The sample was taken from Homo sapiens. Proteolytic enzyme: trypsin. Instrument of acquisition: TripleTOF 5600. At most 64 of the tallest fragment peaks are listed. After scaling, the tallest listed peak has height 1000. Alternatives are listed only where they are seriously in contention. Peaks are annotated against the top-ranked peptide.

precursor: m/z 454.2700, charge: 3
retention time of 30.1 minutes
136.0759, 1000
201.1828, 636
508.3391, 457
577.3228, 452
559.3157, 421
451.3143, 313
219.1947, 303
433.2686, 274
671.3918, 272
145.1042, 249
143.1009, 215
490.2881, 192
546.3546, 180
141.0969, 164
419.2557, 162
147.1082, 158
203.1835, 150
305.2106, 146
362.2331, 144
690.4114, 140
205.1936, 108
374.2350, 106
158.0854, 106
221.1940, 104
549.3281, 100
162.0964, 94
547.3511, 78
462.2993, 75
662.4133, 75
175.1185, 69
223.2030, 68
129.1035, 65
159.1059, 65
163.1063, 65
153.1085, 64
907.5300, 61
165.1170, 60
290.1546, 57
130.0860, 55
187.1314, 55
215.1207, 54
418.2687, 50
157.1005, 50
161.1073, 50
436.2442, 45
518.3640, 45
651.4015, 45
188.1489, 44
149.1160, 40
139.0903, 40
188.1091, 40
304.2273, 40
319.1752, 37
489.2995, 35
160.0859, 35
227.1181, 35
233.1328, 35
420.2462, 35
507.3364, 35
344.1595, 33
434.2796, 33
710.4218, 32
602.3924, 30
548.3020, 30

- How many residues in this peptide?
  Its length is 8 residues.

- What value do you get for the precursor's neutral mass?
  1359.788 Da, calculated as (m/z − 1.00728) × 3.

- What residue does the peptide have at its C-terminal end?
  Lysine (K).

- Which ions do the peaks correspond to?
  y(1): 451.3143
y(2): 508.3391
y(3): 671.3918
b(1): 362.2331
b(2): 419.2557
b(3): 490.2881
b(4): 577.3228
b(5): 690.4114
b(4)-H2O: 559.3157
a(3): 462.2993
a(4): 549.3281
a(5): 662.4133
Imm-Y: 136.0759
cleaved tag: 305.2106

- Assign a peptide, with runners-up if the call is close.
  (itraq8)-GGASIYGK(itraq8), 99%

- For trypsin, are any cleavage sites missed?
  Missed cleavages: none.

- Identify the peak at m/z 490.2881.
  The peak at m/z 490.2881 is the ion b(3), which here means the first 3 residues (GGA), charge 1+.

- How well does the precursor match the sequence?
  Expected m/z 454.2730; deviation -6.6 ppm.

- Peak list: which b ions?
  b1, b2, b3, b4 and b5.